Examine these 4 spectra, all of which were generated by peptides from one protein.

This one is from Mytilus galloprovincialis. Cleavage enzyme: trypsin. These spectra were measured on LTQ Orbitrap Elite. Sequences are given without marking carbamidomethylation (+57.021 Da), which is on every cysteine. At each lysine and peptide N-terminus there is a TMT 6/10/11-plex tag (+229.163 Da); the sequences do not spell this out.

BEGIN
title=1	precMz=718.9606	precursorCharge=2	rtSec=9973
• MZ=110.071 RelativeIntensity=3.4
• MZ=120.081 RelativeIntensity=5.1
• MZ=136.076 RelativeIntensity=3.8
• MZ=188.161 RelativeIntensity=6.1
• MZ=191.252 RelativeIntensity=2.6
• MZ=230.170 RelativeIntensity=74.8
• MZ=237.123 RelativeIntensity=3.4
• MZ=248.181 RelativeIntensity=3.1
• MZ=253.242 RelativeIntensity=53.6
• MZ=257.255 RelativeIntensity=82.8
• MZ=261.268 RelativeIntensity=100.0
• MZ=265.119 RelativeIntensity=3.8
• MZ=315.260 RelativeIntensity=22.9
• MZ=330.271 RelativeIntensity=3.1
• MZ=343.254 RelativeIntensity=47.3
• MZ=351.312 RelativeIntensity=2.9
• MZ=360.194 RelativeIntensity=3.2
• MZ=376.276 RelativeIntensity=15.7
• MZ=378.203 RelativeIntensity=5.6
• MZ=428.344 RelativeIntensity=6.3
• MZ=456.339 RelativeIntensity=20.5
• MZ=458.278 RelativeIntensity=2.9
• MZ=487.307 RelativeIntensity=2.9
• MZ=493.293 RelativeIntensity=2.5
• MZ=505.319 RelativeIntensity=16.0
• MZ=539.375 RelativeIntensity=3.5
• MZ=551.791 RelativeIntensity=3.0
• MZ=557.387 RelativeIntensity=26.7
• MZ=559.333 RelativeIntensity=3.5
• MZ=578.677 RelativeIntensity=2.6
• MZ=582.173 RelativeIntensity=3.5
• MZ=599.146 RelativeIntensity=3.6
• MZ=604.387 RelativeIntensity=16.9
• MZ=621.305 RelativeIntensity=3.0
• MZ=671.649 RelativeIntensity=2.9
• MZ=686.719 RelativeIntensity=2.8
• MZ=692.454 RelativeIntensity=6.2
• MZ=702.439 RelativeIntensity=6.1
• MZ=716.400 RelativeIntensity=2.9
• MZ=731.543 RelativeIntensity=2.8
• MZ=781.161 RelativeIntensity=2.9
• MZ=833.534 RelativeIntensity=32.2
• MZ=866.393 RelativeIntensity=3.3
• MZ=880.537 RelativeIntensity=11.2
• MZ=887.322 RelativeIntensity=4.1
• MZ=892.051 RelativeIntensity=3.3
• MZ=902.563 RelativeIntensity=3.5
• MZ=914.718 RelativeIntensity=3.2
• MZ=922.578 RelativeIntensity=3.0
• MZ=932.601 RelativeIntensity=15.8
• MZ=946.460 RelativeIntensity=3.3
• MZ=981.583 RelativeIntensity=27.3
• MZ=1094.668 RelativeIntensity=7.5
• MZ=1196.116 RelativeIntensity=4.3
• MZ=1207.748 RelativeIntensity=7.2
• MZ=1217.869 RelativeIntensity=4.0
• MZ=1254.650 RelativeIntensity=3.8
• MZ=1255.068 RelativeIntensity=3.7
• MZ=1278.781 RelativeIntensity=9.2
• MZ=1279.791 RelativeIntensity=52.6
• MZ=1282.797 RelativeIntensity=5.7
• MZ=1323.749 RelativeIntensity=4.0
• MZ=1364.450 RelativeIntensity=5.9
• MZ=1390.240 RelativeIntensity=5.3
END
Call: LITYLVEK, 0.99
Explained peaks: 376.276 y1 | 505.319 y2 | 604.387 y3 | 880.537 y5 | 981.583 y6 | 1094.668 y7 | 343.254 b1 | 456.339 b2 | 557.387 b3 | 833.534 b5 | 932.601 b6 | 487.307 y2-H2O | 539.375 b3-H2O | 702.439 b4-H2O | 315.260 a1 | 428.344 a2 | 360.194 internal ITY-H2O | 378.203 internal ITY | 136.076 imm. Y | 230.170 intact tag

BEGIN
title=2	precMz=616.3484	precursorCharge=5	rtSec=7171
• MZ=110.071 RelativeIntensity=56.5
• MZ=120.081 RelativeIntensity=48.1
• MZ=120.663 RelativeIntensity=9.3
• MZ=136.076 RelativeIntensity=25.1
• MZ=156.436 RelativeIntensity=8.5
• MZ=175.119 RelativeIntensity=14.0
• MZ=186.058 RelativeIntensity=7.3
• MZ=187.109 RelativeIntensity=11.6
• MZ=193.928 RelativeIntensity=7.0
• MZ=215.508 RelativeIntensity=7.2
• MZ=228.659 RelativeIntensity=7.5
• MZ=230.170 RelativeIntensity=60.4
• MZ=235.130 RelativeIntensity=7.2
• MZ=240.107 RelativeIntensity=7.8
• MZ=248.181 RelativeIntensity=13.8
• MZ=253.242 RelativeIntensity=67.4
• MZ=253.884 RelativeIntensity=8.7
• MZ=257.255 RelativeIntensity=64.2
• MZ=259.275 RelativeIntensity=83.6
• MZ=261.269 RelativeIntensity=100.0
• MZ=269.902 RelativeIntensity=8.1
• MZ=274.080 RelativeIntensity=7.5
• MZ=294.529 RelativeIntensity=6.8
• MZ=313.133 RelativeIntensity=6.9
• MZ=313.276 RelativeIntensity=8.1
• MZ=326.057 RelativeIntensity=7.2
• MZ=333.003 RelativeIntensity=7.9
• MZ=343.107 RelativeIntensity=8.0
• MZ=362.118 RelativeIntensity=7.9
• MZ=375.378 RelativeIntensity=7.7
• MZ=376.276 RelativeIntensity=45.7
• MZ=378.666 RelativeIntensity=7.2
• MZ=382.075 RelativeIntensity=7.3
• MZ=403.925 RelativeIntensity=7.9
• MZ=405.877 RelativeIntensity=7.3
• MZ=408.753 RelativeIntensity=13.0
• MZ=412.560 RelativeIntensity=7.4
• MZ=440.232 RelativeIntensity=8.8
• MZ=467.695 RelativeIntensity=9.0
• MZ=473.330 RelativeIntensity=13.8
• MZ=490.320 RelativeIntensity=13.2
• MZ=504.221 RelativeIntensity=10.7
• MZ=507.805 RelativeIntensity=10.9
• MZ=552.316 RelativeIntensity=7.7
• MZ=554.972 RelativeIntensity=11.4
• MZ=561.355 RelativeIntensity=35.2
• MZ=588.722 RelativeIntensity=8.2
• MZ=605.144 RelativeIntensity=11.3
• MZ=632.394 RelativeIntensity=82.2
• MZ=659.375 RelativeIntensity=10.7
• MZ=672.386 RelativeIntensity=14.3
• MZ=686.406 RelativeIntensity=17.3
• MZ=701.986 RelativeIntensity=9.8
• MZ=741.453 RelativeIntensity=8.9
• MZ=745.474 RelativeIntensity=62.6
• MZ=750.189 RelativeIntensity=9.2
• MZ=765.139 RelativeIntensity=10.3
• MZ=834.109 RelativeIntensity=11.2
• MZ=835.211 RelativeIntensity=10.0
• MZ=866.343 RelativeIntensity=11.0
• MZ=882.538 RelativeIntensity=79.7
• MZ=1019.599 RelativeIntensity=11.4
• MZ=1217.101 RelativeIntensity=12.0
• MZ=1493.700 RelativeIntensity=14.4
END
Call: KGGDPTITDVNGFNALHHLAANK, 0.99
Explained peaks: 376.276 y1 | 490.320 y2 | 561.355 y3 | 632.394 y4 | 745.474 y5 | 882.538 y6 | 1019.599 y7 | 659.375 y10^2 | 408.753 b4^2 | 507.805 b6^2 | 672.386 b9^2 | 110.071 imm. H | 120.081 imm. F | 230.170 intact tag

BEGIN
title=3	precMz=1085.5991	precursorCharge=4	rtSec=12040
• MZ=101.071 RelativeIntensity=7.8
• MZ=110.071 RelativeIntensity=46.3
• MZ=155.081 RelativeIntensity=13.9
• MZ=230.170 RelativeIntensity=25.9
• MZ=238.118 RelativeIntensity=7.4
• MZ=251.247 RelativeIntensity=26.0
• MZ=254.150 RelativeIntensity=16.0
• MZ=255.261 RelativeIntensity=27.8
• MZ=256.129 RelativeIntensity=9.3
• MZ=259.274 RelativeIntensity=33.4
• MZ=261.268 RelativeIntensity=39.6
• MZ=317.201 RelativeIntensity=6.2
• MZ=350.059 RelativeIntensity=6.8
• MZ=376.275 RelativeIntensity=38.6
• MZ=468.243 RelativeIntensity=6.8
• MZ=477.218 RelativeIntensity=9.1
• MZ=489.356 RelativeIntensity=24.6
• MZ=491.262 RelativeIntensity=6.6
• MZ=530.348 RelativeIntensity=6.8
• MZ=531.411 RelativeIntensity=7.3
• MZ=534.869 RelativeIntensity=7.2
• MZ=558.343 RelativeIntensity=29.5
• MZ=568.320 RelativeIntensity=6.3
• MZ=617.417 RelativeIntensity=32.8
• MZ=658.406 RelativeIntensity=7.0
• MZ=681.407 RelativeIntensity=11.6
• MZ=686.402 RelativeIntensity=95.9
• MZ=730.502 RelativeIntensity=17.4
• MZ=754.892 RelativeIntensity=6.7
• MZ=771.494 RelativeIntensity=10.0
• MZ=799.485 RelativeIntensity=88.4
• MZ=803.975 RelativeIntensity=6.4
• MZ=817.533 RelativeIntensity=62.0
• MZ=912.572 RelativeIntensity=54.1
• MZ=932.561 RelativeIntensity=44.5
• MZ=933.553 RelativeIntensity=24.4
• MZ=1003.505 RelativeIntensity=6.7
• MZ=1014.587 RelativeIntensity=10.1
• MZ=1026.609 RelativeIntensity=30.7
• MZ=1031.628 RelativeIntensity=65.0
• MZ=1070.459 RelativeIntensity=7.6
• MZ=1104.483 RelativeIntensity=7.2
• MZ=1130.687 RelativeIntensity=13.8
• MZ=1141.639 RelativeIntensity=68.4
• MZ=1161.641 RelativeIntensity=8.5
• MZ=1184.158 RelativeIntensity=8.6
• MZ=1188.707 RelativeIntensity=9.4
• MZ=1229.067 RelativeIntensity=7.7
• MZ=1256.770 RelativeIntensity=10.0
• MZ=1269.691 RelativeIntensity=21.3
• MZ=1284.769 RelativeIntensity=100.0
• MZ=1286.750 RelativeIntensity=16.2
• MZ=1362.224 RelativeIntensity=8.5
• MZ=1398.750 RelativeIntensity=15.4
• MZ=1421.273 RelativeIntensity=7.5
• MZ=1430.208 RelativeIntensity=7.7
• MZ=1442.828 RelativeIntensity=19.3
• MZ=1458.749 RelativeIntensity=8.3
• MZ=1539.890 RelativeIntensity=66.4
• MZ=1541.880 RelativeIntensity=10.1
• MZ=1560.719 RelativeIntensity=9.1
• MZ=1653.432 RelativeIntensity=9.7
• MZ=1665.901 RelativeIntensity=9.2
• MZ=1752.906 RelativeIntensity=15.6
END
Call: SQLQILNDQQQNLFHVLALHTEPGTPGVVDSLQLK, 0.99
Explained peaks: 376.275 y1 | 489.356 y2 | 617.417 y3 | 730.502 y4 | 817.533 y5 | 932.561 y6 | 1031.628 y7 | 1130.687 y8 | 1284.769 y10 | 1442.828 y12 | 1539.890 y13 | 317.201 b1 | 558.343 b3 | 686.402 b4 | 799.485 b5 | 912.572 b6 | 1026.609 b7 | 1141.639 b8 | 1269.691 b9 | 1752.906 b30-H2O^2 | 530.348 a3 | 658.406 a4 | 771.494 a5 | 155.081 internal PG | 238.118 internal PGT-H2O | 254.150 internal PGV | 256.129 internal PGT | 468.243 internal PGVVD | 101.071 imm. Q | 110.071 imm. H | 230.170 intact tag

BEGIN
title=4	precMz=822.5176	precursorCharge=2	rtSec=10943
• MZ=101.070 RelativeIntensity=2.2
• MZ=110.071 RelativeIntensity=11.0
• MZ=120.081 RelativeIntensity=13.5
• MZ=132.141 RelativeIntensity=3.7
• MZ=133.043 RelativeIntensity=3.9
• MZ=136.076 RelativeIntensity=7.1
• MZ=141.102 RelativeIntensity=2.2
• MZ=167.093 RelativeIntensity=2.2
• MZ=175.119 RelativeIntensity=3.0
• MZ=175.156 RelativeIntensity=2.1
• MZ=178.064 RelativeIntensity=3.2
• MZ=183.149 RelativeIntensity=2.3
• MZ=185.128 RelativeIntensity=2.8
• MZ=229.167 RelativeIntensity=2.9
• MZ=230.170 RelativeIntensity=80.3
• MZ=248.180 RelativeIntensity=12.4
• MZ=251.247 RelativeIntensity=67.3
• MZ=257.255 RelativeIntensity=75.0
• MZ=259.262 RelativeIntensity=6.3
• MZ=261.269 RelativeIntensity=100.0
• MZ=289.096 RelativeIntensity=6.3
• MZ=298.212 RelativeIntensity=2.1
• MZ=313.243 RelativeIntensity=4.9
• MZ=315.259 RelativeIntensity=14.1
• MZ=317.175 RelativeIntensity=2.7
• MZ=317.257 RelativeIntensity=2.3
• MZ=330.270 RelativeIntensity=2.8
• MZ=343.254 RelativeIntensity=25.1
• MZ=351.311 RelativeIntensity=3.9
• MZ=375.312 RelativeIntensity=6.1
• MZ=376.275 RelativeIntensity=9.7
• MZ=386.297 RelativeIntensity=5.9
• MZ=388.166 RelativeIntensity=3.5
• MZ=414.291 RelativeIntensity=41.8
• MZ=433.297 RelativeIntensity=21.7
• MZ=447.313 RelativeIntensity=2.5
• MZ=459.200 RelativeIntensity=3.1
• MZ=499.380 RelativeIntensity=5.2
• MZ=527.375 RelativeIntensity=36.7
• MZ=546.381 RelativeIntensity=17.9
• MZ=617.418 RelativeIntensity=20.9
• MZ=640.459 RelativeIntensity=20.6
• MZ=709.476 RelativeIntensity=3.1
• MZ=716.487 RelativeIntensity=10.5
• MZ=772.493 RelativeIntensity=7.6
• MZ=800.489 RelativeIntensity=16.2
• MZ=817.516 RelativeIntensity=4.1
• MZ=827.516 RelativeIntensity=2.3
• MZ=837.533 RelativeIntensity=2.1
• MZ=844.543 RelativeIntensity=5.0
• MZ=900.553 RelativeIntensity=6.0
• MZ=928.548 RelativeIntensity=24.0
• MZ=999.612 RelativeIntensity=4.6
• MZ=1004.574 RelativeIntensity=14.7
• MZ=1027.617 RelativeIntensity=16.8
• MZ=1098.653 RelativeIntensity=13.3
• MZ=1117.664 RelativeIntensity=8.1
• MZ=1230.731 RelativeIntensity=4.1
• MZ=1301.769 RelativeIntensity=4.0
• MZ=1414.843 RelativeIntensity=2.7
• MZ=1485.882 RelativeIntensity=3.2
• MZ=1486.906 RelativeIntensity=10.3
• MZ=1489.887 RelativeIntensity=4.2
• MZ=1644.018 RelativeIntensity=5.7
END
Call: LALLCQVALGK, 0.99
Explained peaks: 376.275 y1 | 433.297 y2 | 546.381 y3 | 617.418 y4 | 716.487 y5 | 844.543 y6 | 1004.574 y7 | 1117.664 y8 | 1301.769 y10 | 343.254 b1 | 414.291 b2 | 527.375 b3 | 640.459 b4 | 800.489 b5 | 928.548 b6 | 1027.617 b7 | 1098.653 b8 | 827.516 y6-NH3 | 315.259 a1 | 386.297 a2 | 499.380 a3 | 772.493 a5 | 900.553 a6 | 1644.018 precursor | 185.128 internal AL | 289.096 internal CQ | 298.212 internal ALL | 388.166 internal CQV | 459.200 internal CQVA | 101.070 imm. Q | 133.043 imm. C(cam) | 230.170 intact tag

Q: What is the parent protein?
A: Poly [ADP-ribose] polymerase (MGAL_10B032600, A0A8B6CYA7).